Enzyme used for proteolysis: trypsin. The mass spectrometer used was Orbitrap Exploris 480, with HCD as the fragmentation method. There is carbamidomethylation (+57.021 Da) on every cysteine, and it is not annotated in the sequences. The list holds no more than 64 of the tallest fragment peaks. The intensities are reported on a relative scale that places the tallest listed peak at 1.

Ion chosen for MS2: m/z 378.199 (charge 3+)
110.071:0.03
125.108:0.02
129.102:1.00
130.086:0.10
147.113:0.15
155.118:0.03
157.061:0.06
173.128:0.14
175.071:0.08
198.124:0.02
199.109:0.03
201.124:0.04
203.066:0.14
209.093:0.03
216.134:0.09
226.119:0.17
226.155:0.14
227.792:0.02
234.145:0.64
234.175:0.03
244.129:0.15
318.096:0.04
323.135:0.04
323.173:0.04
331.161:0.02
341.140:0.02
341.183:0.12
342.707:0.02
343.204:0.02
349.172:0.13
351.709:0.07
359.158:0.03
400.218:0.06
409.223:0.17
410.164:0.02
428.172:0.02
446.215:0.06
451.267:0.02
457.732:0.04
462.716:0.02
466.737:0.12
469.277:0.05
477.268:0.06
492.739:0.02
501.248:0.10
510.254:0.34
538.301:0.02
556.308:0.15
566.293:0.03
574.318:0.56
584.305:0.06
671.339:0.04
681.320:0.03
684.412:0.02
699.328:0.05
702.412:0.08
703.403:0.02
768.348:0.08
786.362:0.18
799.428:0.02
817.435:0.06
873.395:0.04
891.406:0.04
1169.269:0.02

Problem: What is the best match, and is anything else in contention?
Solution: LSDDKPKDSK - 0.99

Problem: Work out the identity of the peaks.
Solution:
- y1-H2O, 129.10
- y2, 234.15
- y5, 574.32
- y9^2+, 510.25
- y7^2+, 409.22
- internal DK, 244.13
- y1, 147.11
- y5-H2O, 556.31
- internal SD, 203.07
- a2, 173.13
- internal KP, 226.16
- y3, 349.17
- internal DKP, 341.18
- y8^2+, 466.74
- y1-NH3, 130.09
- y9-H2O^2+, 501.25
- y2-H2O, 216.13
- y6, 702.41
- internal SD-CO, 175.07
- y6^2+, 351.71
- y7, 817.44
- y4, 477.27
- y7-H2O^2+, 400.22
- internal DKPK, 469.28
- b2, 201.12
- y8-H2O^2+, 457.73
- internal DDK, 359.16
- y6-H2O^2+, 342.71
- y3-H2O, 331.16
- y7-H2O, 799.43